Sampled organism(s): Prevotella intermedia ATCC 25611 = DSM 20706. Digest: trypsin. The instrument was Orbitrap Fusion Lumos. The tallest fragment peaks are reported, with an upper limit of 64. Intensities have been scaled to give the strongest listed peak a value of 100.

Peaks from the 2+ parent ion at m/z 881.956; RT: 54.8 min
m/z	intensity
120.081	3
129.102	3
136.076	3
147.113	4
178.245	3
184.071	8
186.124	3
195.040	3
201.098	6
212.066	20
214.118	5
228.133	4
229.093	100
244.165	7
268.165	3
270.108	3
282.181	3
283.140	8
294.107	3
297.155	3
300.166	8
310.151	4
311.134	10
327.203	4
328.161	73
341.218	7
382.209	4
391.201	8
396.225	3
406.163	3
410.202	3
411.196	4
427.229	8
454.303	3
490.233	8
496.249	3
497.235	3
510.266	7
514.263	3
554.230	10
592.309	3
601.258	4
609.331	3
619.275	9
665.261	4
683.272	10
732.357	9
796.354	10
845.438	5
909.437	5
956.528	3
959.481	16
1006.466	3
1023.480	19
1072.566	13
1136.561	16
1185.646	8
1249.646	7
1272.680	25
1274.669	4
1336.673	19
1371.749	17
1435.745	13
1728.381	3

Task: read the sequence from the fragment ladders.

Given a precursor m/z of 881.956 and a charge of 2+, the neutral mass equals 1761.897 Da.

y series, read from the C-terminus, starting from water plus a proton (19.018):
y1 147.113: +128.095 = K
y2 244.165: +97.052 = P
y3 391.201: +147.036 = M(+15.99)
y4 554.230: +163.029 = M(+31.99)
y5 683.272: +129.042 = E
y6 796.354: +113.082 = L/I
y7 909.437: +113.083 = L/I
y8 1023.480: +114.043 = N
y9 1136.561: +113.081 = L/I
y10 1249.646: +113.085 = L/I
y11 1336.673: +87.027 = S
y12 1435.745: +99.072 = V
Step from the last y ion to MH+: 327.16 = an unresolved gap

b series, N-terminal end first, starting from the mass of a proton (1.007):
b2 229.093: +228.086 = a gap that may be M + P, or N + N (this step gives no order)
b3 328.161: +99.068 = V
b4 427.229: +99.068 = V
b5 514.263: +87.034 = S

These steps get as far as {228.086}VVSLLNLLEM[Dioxidation]M[Oxidation]PK, leaving the gaps open. Any L could be I.

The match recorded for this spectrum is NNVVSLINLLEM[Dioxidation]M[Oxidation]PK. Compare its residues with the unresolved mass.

228.086 = NN (calculated 228.086)
Total: 1761.900 Da calculated, 1761.897 Da from the precursor.

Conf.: 0.90
Peak assignments:
- y1, 147.113
- y2, 244.165
- y3, 391.201
- y4, 554.230
- y5, 683.272
- y6, 796.354
- y7, 909.437
- y8, 1023.480
- y9, 1136.561
- y10, 1249.646
- y11, 1336.673
- y12, 1435.745
- b2, 229.093
- b3, 328.161
- b4, 427.229
- b5, 514.263
- y1-H2O, 129.102
- y3-CH4SO, 327.203
- y4-CH4SO, 490.233
- y5-CH4SO, 619.275
- y5-H2O, 665.261
- y6-CH4SO, 732.357
- y7-CH4SO, 845.438
- y8-CH4SO, 959.481
- y8-NH3, 1006.466
- y9-CH4SO, 1072.566
- y10-CH4SO, 1185.646
- y11-CH4SO, 1272.680
- y12-CH4SO, 1371.749
- b2-NH3, 212.066
- b3-H2O, 310.151
- b3-NH3, 311.134
- b4-NH3, 410.202
- b5-H2O, 496.249
- b5-NH3, 497.235
- b6-H2O, 609.331
- a2, 201.098
- a3, 300.166
- int NV-CO, 186.124
- int NV, 214.118
- int IN, 228.133
- int LIN, 341.218
- int LEM[Dioxidation], 406.163
- int LINL, 454.303